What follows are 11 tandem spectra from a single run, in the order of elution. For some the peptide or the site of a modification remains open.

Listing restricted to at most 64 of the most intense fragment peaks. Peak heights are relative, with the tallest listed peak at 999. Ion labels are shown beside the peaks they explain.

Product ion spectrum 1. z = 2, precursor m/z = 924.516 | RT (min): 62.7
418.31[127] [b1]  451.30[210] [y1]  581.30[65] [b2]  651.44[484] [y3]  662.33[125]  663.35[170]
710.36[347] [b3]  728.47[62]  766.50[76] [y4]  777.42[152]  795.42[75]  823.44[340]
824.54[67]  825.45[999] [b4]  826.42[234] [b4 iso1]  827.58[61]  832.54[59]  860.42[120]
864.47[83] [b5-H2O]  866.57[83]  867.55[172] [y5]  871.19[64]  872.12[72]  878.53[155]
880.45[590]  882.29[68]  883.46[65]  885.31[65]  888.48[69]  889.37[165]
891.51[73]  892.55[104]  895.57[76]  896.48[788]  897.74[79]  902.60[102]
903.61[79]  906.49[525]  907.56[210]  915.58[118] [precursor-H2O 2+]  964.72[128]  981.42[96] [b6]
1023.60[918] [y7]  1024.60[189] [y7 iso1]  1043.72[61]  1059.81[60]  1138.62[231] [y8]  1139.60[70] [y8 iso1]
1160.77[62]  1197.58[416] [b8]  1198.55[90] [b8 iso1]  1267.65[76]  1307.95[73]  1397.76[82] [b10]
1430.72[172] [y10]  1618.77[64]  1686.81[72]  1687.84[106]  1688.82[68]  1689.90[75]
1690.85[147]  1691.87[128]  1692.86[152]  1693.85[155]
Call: [TMTpro]-LYEN[Deamidated]GVTDSLK[TMTpro]
P(correct): 99%

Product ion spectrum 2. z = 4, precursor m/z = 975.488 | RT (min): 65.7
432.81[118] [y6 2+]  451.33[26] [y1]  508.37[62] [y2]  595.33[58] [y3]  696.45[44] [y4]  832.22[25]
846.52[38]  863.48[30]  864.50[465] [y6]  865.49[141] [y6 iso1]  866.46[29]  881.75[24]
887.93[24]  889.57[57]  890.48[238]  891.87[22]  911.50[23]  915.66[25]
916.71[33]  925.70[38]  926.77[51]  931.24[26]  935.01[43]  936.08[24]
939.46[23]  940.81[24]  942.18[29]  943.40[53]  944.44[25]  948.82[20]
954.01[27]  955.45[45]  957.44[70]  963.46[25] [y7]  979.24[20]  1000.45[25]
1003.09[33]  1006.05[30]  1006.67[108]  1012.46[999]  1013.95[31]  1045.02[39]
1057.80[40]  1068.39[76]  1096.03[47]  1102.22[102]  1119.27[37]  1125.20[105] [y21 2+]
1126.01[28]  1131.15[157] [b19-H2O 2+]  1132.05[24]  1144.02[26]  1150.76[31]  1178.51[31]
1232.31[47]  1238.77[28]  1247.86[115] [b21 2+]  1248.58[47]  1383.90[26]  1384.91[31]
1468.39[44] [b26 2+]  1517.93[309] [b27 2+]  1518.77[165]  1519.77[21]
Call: [TMTpro]-FHTSTYDLPGPEGAGPFEASQPADSAVPATSGK[TMTpro] isolated at M+1
P(correct): 35%
Could also be: [TMTpro]-FHTSTYDLPGPEGAGPFEASQ[Deamidated]PADSAVPATSGK[TMTpro] [35%]
The 1 Da shift has two readings: isotope or deamidation.

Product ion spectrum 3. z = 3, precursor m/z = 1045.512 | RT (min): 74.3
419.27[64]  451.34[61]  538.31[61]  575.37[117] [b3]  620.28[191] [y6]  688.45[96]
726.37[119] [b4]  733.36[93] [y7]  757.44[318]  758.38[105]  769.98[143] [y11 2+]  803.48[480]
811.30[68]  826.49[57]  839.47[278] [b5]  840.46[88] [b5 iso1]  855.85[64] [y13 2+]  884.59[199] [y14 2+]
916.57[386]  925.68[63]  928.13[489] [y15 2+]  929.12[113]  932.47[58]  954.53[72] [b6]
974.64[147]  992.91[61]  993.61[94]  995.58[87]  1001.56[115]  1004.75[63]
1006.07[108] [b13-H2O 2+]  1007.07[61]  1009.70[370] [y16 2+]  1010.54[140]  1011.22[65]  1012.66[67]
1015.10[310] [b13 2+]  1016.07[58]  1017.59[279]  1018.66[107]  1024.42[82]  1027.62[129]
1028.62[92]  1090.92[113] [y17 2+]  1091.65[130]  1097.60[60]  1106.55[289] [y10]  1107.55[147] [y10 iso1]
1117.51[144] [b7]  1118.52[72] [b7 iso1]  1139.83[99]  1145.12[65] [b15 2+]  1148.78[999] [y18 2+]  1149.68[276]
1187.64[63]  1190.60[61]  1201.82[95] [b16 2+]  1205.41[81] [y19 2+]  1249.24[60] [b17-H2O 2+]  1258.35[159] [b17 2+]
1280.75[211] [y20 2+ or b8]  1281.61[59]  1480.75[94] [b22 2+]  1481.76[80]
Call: [TMTpro]-GVNC[Trioxidation]IDYYSGGDK[TMTpro]PYLISGADDR
P(correct): 90%

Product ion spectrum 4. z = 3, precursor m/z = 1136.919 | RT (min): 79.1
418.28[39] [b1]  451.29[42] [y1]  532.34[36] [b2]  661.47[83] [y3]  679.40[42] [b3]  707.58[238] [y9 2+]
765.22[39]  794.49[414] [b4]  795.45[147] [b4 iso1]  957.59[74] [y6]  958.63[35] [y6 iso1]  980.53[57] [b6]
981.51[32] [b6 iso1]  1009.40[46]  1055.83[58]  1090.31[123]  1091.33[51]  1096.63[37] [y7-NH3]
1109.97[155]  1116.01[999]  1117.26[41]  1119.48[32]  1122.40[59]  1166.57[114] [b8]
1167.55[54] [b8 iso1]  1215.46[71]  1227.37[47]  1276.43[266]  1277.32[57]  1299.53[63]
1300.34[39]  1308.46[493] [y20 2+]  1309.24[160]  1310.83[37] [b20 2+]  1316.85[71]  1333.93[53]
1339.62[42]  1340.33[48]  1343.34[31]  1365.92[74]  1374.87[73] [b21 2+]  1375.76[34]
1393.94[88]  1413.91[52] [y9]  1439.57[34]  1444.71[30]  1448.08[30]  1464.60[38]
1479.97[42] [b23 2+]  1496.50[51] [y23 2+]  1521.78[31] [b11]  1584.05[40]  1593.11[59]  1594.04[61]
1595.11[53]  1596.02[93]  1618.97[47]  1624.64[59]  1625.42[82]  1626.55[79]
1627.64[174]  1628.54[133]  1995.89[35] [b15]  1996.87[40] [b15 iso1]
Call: [TMTpro]-LNFN[Deamidated]GEGEPEELM[Oxidation]VDNWRPAQPLK[TMTpro]
P(correct): 98%

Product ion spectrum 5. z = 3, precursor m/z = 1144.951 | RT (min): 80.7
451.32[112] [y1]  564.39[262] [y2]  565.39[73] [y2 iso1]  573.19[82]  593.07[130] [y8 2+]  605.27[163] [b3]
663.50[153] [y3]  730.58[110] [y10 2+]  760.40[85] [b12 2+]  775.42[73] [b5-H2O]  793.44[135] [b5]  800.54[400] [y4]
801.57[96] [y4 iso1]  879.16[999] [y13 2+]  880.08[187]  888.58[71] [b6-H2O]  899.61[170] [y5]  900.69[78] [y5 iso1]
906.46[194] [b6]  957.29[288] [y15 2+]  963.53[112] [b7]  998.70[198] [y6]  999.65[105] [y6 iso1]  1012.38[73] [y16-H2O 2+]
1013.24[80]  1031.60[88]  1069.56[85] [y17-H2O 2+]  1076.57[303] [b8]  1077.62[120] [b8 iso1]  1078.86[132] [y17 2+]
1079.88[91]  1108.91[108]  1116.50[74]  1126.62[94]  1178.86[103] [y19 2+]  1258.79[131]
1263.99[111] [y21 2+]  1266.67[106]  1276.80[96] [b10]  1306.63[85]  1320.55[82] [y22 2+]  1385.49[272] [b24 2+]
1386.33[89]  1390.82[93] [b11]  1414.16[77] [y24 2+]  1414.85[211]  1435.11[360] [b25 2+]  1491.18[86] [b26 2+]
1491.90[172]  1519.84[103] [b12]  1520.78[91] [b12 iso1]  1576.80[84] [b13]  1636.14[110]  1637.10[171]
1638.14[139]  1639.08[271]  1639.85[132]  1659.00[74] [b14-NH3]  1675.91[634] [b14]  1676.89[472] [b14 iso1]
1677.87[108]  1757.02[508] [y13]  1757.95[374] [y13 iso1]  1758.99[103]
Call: [TMTpro]-GQDSTLGLSLNEGVPAEC[Carbamidomethyl]DSVVVHVLK[TMTpro] isolated at M+1
P(correct): 99%

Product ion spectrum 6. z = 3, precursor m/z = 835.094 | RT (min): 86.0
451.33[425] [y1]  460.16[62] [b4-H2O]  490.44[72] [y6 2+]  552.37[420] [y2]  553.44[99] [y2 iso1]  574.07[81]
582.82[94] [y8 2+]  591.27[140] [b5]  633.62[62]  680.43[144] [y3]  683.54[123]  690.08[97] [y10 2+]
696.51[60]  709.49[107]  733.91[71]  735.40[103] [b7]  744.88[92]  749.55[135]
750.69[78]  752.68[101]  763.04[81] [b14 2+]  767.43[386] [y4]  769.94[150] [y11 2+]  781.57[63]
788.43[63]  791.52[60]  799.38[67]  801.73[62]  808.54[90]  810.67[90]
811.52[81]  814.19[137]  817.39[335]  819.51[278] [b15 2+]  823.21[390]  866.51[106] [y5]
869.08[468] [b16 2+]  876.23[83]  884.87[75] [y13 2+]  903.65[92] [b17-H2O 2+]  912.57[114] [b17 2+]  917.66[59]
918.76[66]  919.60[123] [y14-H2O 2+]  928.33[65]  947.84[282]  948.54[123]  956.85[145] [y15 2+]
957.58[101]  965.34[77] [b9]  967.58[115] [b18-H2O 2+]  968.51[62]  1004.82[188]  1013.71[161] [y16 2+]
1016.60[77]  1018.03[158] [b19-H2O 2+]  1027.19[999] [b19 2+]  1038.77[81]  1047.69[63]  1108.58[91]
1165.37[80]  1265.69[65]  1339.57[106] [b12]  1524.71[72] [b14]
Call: NDTFLGSTEC[Carbamidomethyl]TLGQIVSQTK[TMTpro]
P(correct): 99%

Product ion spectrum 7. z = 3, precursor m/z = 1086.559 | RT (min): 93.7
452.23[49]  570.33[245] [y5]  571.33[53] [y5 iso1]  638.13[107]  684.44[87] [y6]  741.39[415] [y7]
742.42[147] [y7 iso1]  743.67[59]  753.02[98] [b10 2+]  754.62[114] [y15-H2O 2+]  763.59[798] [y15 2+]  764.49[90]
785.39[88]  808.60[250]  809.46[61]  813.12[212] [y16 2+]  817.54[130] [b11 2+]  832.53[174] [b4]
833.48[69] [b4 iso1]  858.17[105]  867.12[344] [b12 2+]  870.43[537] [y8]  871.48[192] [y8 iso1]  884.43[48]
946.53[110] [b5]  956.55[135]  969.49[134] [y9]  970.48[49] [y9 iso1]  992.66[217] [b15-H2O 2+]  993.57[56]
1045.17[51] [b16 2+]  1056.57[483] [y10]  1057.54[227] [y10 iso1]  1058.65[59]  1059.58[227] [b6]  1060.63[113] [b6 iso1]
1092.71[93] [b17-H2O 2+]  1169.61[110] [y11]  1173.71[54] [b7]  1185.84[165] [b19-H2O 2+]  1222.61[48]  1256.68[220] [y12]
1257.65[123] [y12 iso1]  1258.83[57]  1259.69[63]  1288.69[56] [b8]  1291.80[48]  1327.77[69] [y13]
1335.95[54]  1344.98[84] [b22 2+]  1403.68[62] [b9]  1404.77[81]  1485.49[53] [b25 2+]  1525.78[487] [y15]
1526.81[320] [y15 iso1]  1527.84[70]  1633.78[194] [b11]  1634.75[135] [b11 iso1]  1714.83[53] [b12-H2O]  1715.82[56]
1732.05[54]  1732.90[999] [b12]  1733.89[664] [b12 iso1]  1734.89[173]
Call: [TMTpro]-LDLWNLNN[Deamidated]DTEVPTASISVEGNPALNR
P(correct): 85%
Could also be: [TMTpro]-LDLWNLN[Deamidated]NDTEVPTASISVEGNPALNR [10%]
The fragments leave the site open.

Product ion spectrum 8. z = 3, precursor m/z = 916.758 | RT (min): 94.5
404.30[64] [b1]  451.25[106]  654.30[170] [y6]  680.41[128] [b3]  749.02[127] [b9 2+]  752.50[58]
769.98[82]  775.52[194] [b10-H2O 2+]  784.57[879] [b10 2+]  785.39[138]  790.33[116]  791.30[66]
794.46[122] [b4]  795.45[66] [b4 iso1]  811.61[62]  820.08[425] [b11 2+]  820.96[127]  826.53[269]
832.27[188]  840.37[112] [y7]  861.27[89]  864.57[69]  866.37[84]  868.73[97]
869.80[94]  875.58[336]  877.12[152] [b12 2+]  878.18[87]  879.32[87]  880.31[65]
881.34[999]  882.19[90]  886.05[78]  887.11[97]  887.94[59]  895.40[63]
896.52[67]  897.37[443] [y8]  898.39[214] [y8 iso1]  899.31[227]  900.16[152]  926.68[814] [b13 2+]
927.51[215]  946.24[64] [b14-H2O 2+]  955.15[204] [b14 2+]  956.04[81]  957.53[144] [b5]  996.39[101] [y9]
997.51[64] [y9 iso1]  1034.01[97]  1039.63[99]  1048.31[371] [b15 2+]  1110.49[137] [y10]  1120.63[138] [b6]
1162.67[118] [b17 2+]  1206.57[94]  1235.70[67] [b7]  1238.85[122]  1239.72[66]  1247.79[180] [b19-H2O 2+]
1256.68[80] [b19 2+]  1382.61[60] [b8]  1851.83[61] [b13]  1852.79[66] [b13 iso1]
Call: [TMTpro]-VYINYYDM[Oxidation]NAANVGWNN[Deamidated]STFA
P(correct): 55%
Could also be: [TMTpro]-VYINYYDM[Oxidation]NAANVGWN[Deamidated]NSTFA [35%]
The fragments leave the site open.

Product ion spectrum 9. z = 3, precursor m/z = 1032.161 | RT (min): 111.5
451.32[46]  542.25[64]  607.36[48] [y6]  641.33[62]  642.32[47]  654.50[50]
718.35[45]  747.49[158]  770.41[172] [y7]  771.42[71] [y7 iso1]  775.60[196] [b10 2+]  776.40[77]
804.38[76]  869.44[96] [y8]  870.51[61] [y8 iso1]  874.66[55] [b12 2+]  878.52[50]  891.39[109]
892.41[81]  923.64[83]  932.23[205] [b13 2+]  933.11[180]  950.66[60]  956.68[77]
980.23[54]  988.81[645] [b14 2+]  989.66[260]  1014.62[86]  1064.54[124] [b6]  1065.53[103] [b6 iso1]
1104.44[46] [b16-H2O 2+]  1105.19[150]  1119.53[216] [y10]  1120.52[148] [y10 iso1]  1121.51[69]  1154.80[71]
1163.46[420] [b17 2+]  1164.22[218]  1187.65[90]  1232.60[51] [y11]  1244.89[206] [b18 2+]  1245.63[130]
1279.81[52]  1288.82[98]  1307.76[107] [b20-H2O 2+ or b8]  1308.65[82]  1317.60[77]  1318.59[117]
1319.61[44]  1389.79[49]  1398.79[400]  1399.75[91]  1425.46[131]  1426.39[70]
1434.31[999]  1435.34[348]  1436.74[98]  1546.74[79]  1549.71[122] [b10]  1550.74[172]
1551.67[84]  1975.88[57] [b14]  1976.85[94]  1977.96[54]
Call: [TMTpro]-LWMDDVNEQNPTDISYVYSGYAPL
P(correct): 90%

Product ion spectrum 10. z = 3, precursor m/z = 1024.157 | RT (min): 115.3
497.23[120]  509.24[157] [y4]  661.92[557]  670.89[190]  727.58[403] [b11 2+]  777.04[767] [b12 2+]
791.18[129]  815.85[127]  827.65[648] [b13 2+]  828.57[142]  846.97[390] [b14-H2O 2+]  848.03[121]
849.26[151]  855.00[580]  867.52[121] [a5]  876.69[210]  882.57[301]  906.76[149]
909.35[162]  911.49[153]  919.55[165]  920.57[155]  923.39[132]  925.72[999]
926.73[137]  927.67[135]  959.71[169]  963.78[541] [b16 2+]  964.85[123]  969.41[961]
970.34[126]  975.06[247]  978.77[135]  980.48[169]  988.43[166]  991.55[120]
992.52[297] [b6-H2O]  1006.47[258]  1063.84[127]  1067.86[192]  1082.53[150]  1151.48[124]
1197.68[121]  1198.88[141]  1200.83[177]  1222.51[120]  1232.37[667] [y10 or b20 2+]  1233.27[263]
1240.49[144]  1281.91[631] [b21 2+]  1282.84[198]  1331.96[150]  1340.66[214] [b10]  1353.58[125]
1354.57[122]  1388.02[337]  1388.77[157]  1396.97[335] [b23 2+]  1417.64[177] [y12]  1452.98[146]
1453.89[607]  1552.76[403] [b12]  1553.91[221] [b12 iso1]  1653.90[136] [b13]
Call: [TMTpro]-SNLFEDATSALVTGQSYENMVTEIM[Oxidation]
P(correct): 90%

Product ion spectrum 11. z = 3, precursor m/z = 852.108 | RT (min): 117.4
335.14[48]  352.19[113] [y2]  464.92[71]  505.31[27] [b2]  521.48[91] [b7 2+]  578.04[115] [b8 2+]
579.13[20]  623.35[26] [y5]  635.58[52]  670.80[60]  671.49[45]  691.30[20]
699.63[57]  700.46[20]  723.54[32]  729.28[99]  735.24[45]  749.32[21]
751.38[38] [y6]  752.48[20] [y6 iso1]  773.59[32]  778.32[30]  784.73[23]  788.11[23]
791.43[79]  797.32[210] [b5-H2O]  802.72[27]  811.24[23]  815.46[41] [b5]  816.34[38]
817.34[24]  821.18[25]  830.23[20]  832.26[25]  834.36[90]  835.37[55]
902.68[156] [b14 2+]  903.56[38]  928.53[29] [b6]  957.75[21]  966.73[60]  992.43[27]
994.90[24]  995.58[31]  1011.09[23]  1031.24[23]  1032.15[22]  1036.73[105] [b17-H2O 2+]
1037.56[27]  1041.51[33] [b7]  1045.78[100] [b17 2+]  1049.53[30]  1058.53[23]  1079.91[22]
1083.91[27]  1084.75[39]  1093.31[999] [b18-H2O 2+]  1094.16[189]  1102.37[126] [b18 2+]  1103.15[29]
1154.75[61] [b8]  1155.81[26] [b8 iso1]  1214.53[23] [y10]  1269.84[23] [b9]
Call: [TMTpro]-AEPNVLLLDAGDQYQGTIWF
P(correct): 90%

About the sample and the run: The biological source of the sample is Homo sapiens. Retina punches were lysed in SDS/TEAB by bead beating and sonication, then S-Trap trypsin digested and TMTpro 16-plex labelled. The mixture was split into 20 online high-pH fractions, then run on low-pH 140-min RP LC on an Orbitrap Eclipse with SPS-MS3. Sample conditions: material: retina (macular punch inferior to fovea); mixed in multiplex: post-mortem interval 12 h and 18 h, 7 donors; fraction: high pH fraction 26% acetonitrile. The digest was prepared with trypsin. Instrument: Orbitrap Eclipse (fragmentation by CID). Low-resolution MS/MS; allow 0.5 m/z on fragment masses.